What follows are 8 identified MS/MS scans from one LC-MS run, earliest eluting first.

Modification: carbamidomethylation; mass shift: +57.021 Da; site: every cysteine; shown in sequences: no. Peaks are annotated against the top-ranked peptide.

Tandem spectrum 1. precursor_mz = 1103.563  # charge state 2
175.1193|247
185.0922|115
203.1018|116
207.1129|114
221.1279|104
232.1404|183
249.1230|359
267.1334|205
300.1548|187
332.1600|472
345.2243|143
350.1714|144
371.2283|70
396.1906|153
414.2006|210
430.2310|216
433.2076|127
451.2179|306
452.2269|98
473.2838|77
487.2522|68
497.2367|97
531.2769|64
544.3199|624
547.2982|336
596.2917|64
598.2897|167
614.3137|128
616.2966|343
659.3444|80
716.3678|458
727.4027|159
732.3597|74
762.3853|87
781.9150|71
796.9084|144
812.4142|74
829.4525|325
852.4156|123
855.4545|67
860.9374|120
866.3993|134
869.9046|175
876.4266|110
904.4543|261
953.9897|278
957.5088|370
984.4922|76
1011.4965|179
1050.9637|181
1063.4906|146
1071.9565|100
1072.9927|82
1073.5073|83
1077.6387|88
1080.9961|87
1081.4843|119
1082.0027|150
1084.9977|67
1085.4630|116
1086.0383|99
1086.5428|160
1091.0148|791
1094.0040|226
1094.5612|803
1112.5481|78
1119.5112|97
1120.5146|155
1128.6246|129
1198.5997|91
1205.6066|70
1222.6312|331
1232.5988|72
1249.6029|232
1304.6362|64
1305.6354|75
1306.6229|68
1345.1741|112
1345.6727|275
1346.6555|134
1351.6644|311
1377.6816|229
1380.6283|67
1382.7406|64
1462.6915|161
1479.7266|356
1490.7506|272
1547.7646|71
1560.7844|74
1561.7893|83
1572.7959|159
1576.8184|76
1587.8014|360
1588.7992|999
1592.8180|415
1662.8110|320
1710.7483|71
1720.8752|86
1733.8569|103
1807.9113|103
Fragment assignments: 175.1193 is y1 +R | 232.1404 is y2 +G | 345.2243 is y3 +L | 473.2838 is y4 +Q | 544.3199 is y5 +A | 659.3444 is y6 +D | 716.3678 is y7 +G | 829.4525 is y8 +L | 957.5088 is y9 +Q | 1094.5612 is y10 +H | 1222.6312 is y11 +Q | 1351.6644 is y12 +E | 1479.7266 is y13 +Q | 1592.8180 is y14 +L | 796.9084 is y14²⁺ | 1720.8752 is y15 +Q | 860.9374 is y15²⁺ | 1807.9113 is y16 +S | 904.4543 is y16²⁺ | 953.9897 is y17²⁺ +V | 1011.4965 is y18²⁺ +D | 300.1548 is b3 +ALD | 614.3137 is b6 +VSQ | 727.4027 is b7 +L | 855.4545 is b8 +Q | 984.4922 is b9 +E | 1112.5481 is b10 +Q | 1249.6029 is b11 +H | 1377.6816 is b12 +Q | 1490.7506 is b13 +L | 1547.7646 is b14 +G | 1662.8110 is b15 +D | 1733.8569 is b16 +A | 812.4142 is y8-NH3 | 1205.6066 is y11-NH3 | 1462.6915 is y13-NH3 | 852.4156 is y15-NH3²⁺ | 1232.5988 is b11-NH3 | 616.2966 is b11-H2O²⁺ | 414.2006 is internal QLGD
Leading candidate: ALDVSQLQEQHQLGDAQLGR [high]

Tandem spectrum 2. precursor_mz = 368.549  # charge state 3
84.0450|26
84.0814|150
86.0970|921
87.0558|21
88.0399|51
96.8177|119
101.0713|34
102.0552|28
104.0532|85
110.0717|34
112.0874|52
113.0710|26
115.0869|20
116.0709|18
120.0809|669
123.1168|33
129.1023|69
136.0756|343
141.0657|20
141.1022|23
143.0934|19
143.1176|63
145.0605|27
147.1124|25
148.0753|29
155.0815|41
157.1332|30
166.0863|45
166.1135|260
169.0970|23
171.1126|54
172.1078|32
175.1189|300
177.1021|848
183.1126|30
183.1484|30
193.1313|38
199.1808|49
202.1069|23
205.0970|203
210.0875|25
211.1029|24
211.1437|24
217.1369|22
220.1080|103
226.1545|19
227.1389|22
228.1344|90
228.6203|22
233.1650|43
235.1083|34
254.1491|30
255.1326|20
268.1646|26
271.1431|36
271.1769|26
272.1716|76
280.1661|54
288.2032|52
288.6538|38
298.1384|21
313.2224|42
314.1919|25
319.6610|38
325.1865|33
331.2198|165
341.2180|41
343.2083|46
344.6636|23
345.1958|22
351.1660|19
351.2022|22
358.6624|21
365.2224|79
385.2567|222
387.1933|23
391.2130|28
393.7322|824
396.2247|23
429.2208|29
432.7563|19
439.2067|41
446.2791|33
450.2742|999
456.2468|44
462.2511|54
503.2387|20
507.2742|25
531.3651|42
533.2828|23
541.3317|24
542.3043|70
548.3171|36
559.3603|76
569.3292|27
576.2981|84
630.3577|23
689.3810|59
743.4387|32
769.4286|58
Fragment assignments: 175.1189 is y1 +R | 331.2198 is y2 +R | 166.1135 is y2²⁺ | 280.1661 is y4²⁺ +LD | 365.2224 is y6²⁺ +GI | 393.7322 is y7²⁺ +G | 450.2742 is y8²⁺ +L | 205.0970 is b2 +GF | 314.1919 is y2-NH3 | 429.2208 is y3-NH3 | 542.3043 is y4-NH3 | 769.4286 is y7-NH3 | 177.1021 is a2 | 143.1176 is internal LG-CO | 171.1126 is internal LG | 228.1344 is internal LGG | 341.2180 is internal LGGI | 86.0970 is imm L/I | 88.0399 is imm D | 112.0874 is imm R-NH3 | 120.0809 is imm F
Leading candidate: GFLGGILDRR [high]

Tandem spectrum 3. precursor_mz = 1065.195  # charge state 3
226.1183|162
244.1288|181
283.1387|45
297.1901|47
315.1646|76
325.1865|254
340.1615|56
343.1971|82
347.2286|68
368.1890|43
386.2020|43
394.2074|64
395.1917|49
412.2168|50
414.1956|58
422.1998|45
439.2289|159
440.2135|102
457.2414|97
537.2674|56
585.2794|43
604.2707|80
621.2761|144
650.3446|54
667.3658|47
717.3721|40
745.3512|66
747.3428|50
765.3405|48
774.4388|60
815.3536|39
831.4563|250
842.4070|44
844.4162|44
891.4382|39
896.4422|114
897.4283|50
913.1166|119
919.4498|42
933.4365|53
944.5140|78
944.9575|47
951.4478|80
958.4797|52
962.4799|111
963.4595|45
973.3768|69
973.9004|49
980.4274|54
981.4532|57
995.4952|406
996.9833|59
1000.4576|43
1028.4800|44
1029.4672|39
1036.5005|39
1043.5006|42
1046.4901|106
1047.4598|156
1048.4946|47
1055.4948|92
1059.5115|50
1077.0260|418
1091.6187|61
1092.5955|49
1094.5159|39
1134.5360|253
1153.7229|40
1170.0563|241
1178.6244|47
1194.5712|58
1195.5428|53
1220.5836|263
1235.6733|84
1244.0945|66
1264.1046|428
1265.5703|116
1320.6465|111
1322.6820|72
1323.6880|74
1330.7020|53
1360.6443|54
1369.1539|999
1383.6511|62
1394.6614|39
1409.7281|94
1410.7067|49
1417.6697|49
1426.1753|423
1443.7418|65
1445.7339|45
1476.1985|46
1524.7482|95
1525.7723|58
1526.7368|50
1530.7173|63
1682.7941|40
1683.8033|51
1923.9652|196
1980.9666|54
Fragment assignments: 621.2761 is y5 | 962.4799 is y8 +LLD | 896.4422 is y16²⁺ | 995.4952 is y18²⁺ +PT | 1077.0260 is y19²⁺ +Y | 1134.5360 is y20²⁺ +D | 1170.0563 is y21²⁺ +A | 1220.5836 is y22²⁺ +T | 1264.1046 is y23²⁺ +S | 1320.6465 is y24²⁺ +I | 1369.1539 is y25²⁺ +P | 1426.1753 is y26²⁺ +N | 244.1288 is b3 +AAT | 343.1971 is b4 +V | 457.2414 is b5 +N | 667.3658 is b7 +PI | 1194.5712 is y10-H2O | 1195.5428 is y10-NH3 | 1360.6443 is y25-NH3²⁺ | 1417.6697 is y26-NH3²⁺ | 226.1183 is b3-H2O | 325.1865 is b4-H2O | 439.2289 is b5-H2O | 440.2135 is b5-NH3 | 537.2674 is b6-NH3 | 650.3446 is b7-NH3 | 1059.5115 is p-NH3³⁺ | 315.1646 is internal TVN | 386.2020 is internal ATVN | 412.2168 is internal TVNP
Leading candidate: AATVNPISTADYPTPATRPGYSLLDCQASR [fairly high]

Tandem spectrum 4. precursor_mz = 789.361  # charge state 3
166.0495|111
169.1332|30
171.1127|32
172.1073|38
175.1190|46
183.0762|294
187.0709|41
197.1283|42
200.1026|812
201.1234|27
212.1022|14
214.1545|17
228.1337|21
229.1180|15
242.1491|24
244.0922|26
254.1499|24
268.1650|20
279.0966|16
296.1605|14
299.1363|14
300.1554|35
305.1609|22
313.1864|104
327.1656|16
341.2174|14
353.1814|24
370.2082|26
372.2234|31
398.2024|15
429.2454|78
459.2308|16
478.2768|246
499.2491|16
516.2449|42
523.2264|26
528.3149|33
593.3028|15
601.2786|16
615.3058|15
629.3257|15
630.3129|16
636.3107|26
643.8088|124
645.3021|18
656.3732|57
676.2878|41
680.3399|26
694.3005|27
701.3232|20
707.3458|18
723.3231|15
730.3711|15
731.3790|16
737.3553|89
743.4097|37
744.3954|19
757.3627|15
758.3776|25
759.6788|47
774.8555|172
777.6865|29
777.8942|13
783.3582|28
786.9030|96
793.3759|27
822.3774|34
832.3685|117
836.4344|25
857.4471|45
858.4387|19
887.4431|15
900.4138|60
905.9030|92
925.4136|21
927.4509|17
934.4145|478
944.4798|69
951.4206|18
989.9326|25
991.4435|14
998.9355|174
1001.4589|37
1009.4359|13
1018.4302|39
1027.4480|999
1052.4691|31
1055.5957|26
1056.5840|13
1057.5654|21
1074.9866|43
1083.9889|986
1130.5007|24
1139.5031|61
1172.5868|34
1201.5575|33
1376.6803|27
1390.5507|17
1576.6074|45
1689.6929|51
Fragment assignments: 175.1190 is y1 +R | 478.2768 is y4 +GVF | 593.3028 is y5 +D | 680.3399 is y6 +S | 737.3553 is y7 +G | 900.4138 is y8 +Y | 1001.4589 is y9 +T | 1130.5007 is y10 +E | 643.8088 is y11²⁺ +R | 701.3232 is y12²⁺ +D | 774.8555 is y13²⁺ +F | 832.3685 is y14²⁺ +D | 905.9030 is y15²⁺ +F | 934.4145 is y16²⁺ +G | 998.9355 is y17²⁺ +E | 1027.4480 is y18²⁺ +G | 1083.9889 is y19²⁺ +L | 200.1026 is b2 +AQ | 313.1864 is b3 +L | 370.2082 is b4 +G | 499.2491 is b5 +E | 305.1609 is y2-NH3 | 925.4136 is y16-H2O²⁺ | 989.9326 is y17-H2O²⁺ | 1074.9866 is y19-H2O²⁺ | 1139.5031 is y20-NH3²⁺ | 183.0762 is b2-NH3 | 296.1605 is b3-NH3 | 353.1814 is b4-NH3 | 172.1073 is a2 | 783.3582 is p-H2O³⁺ | 171.1127 is internal LG | 187.0709 is internal GE | 214.1545 is internal QL-CO | 242.1491 is internal QL | 244.0922 is internal GEG | 300.1554 is internal LGE
Leading candidate: AQLGEGFDFDRETYGSDGVFR [high]

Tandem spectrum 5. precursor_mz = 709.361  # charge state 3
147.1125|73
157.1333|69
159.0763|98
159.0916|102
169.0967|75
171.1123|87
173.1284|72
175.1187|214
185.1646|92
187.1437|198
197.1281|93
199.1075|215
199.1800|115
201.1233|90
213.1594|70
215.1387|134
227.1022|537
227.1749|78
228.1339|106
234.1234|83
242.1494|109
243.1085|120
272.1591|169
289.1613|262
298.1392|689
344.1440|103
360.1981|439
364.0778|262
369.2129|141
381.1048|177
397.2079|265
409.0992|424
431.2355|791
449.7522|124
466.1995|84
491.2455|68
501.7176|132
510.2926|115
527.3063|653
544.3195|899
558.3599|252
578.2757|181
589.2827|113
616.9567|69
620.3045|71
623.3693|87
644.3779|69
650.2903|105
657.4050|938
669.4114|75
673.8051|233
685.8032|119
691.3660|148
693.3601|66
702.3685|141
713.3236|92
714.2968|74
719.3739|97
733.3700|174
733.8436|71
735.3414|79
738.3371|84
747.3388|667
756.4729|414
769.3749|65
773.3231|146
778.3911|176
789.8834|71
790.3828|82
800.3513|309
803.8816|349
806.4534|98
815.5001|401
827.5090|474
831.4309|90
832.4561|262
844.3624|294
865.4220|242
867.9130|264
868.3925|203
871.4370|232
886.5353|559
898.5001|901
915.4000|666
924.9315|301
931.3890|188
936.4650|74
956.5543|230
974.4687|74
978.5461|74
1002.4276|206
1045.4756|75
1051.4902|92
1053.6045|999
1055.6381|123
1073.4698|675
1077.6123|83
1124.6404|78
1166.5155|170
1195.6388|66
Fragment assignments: 175.1187 is y1 +R | 289.1613 is y3 +GG | 360.1981 is y4 +A | 431.2355 is y5 +A | 544.3195 is y6 +L | 657.4050 is y7 +L | 756.4729 is y8 +V | 827.5090 is y9 +A | 956.5543 is y10 +E | 1053.6045 is y11 +P | 527.3063 is y11²⁺ | 1124.6404 is y12 +A | 159.0763 is b2 +SA | 800.3513 is b7 | 931.3890 is b8 +M | 466.1995 is b8²⁺ | 1002.4276 is b9 +A | 501.7176 is b9²⁺ | 1073.4698 is b10 +A | 650.2903 is b12²⁺ +PE | 685.8032 is b13²⁺ +A | 735.3414 is b14²⁺ +V | 228.1339 is a3 | 1045.4756 is a10 | 298.1392 is internal APE | 397.2079 is internal PEAV | 510.2926 is internal PEAVL | 773.3231 is internal PKDWDM | 159.0916 is imm W
Leading candidate: SAPKDWDMAAPEAVLLAAGGR [high]

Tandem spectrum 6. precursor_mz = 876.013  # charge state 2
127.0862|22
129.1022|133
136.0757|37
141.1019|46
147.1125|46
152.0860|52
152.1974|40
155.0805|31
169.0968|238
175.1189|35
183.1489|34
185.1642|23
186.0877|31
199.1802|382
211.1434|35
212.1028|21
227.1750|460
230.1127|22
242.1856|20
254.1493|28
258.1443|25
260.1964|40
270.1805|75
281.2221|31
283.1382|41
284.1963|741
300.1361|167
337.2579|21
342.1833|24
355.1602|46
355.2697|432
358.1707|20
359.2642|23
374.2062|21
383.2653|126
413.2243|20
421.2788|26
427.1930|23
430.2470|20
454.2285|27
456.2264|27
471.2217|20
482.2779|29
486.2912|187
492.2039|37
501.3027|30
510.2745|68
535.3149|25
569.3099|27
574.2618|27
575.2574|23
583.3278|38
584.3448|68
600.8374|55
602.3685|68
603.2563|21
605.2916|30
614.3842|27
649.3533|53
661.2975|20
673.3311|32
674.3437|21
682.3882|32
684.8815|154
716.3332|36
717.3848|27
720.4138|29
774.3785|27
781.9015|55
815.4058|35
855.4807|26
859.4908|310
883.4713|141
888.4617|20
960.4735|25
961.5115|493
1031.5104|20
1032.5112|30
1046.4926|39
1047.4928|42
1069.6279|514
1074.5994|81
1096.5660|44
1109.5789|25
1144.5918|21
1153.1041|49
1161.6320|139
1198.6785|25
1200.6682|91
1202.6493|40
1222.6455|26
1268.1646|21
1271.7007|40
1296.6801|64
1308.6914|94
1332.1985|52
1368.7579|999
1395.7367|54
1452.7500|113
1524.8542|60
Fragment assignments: 147.1125 is y1 +K | 260.1964 is y2 +L | 486.2912 is y4 +PE | 649.3533 is y5 +Y | 859.4908 is y7 +PL | 1069.6279 is y9 +PL | 535.3149 is y9²⁺ | 1200.6682 is y10 +M | 600.8374 is y10²⁺ | 1271.7007 is y11 +A | 1368.7579 is y12 +P | 684.8815 is y12²⁺ | 1524.8542 is y14 +GV | 227.1750 is b2 +LI | 284.1963 is b3 +G | 383.2653 is b4 +V | 682.3882 is b7 +PAM | 129.1022 is y1-H2O | 242.1856 is y2-H2O | 199.1802 is a2 | 355.2697 is a4 | 141.1019 is internal PA-CO | 169.0968 is internal PA | 183.1489 is internal PL-CO | 211.1434 is internal PL | 254.1493 is internal GVP | 270.1805 is internal IGV | 300.1361 is internal PAM | 342.1833 is internal MPL | 374.2062 is internal PLY | 413.2243 is internal AMPL | 421.2788 is internal PLPL | 510.2745 is internal PAMPL | 584.3448 is internal PLPLY | 136.0757 is imm Y
Leading candidate: LIGVPAMPLPLYPELK [high]
Probable co-eluting peptide: ATQGSFSLPFDGWLVK [z=2] - 358.1707 is b4 | 359.2642 is y3 | 602.3685 is y5 | 961.5115 is y8 | 1074.5994 is y9 | 1161.6320 is y10 | 1308.6914 is y11 | 1395.7367 is y12 | 1452.7500 is y13

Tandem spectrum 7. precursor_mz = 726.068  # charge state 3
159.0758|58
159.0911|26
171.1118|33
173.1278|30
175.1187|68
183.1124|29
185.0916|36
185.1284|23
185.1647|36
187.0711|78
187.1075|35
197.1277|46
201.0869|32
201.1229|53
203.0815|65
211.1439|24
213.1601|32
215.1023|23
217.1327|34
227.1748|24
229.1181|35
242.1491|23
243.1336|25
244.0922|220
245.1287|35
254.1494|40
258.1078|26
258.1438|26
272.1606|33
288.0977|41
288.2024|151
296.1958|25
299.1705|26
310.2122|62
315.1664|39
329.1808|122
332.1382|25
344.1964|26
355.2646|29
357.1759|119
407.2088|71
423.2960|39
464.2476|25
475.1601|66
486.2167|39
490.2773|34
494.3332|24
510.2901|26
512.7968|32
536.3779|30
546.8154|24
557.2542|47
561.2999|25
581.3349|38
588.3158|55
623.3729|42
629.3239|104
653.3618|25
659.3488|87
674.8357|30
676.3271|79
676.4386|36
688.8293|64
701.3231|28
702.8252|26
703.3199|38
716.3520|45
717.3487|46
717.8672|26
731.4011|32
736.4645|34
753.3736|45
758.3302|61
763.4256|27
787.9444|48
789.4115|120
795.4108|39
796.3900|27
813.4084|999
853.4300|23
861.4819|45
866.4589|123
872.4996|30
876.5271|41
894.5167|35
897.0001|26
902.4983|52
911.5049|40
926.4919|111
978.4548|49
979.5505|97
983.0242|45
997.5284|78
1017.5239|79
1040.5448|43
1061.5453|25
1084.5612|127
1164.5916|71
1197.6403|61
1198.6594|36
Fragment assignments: 175.1187 is y1 +R | 288.2024 is y2 +L | 629.3239 is y5 +PED | 315.1664 is y5²⁺ | 716.3520 is y6 +S | 813.4084 is y7 +P | 407.2088 is y7²⁺ | 926.4919 is y8 +L | 997.5284 is y9 +A | 1084.5612 is y10 +S | 1197.6403 is y11 +L | 187.0711 is b2 +DA | 244.0922 is b3 +G | 357.1759 is b4 +I | 486.2167 is b5 +E | 557.2542 is b6 +A | 753.3736 is b8 +PV | 866.4589 is b9 +L | 979.5505 is b10 +I | 159.0758 is a2 | 329.1808 is a4 | 171.1118 is internal GI | 173.1278 is internal LS-CO | 183.1124 is internal LS-H2O | 185.0916 is internal PS | 185.1284 is internal AL | 185.1647 is internal VL-CO | 197.1277 is internal PV | 201.0869 is internal EA | 201.1229 is internal LS | 211.1439 is internal LP | 213.1601 is internal VL | 227.1748 is internal LI | 229.1181 is internal DL | 242.1491 is internal AGI | 243.1336 is internal IE | 254.1494 is internal LSA-H2O | 272.1606 is internal LSA | 310.2122 is internal PVL | 423.2960 is internal PVLI | 536.3779 is internal PVLIL
Leading candidate: DAGIEAPVLILSALPSPEDLR [high]

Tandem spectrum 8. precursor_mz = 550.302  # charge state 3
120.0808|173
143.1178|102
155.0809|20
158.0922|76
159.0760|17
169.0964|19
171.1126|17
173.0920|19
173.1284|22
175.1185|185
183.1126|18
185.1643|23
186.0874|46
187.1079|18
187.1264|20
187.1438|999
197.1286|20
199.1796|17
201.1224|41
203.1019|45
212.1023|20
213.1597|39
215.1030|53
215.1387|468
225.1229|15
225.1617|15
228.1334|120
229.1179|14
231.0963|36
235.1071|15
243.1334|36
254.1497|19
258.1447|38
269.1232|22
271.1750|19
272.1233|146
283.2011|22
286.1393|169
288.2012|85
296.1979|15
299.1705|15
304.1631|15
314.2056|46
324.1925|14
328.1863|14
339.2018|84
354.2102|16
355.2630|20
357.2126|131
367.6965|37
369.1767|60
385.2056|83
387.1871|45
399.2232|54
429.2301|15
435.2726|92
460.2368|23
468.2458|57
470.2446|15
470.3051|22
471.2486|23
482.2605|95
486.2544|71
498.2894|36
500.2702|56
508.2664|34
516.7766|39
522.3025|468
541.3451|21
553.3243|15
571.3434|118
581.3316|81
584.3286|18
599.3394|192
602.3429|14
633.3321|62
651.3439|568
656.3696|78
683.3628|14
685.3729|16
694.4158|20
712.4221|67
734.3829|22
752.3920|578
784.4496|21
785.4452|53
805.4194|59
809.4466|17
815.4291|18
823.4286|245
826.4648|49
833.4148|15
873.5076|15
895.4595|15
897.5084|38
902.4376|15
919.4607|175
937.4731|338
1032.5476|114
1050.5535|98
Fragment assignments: 175.1185 is y1 +R | 288.2012 is y2 +L | 435.2726 is y3 +F | 522.3025 is y4 +S | 651.3439 is y5 +E | 752.3920 is y6 +T | 823.4286 is y7 +A | 937.4731 is y8 +N | 1050.5535 is y9 +I | 215.1387 is b2 +TL | 314.2056 is b3 +V | 429.2301 is b4 +D | 486.2544 is b5 +G | 599.3394 is b6 +I | 712.4221 is b7 +I | 826.4648 is b8 +N | 897.5084 is b9 +A | 158.0922 is y1-NH3 | 271.1750 is y2-NH3 | 633.3321 is y5-H2O | 734.3829 is y6-H2O | 367.6965 is y6-H2O²⁺ | 805.4194 is y7-H2O | 919.4607 is y8-H2O | 460.2368 is y8-H2O²⁺ | 1032.5476 is y9-H2O | 516.7766 is y9-H2O²⁺ | 197.1286 is b2-H2O | 296.1979 is b3-H2O | 468.2458 is b5-H2O | 581.3316 is b6-H2O | 694.4158 is b7-H2O | 187.1438 is a2 | 571.3434 is a6 | 143.1178 is internal GI-CO | 155.0809 is internal AT-H2O | 171.1126 is internal GI | 173.0920 is internal AT | 185.1643 is internal LV-CO | 186.0874 is internal NA | 187.1079 is internal VD-CO | 203.1019 is internal TE-CO | 213.1597 is internal LV | 215.1030 is internal VD | 228.1334 is internal IN | 231.0963 is internal TE | 235.1071 is internal SF | 272.1233 is internal VDG | 286.1393 is internal DGI | 299.1705 is internal INA | 328.1863 is internal LVD | 385.2056 is internal LVDG | 399.2232 is internal DGII | 120.0808 is imm F
Leading candidate: TLVDGIINATESFLR [high]

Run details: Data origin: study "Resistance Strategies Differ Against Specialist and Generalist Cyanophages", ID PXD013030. Experimental condition: organism: Synechococcus; treatment: uninfected. Peptides were generated by digestion with trypsin. The measurements used Q Exactive as the mass spectrometer and HCD for fragmentation.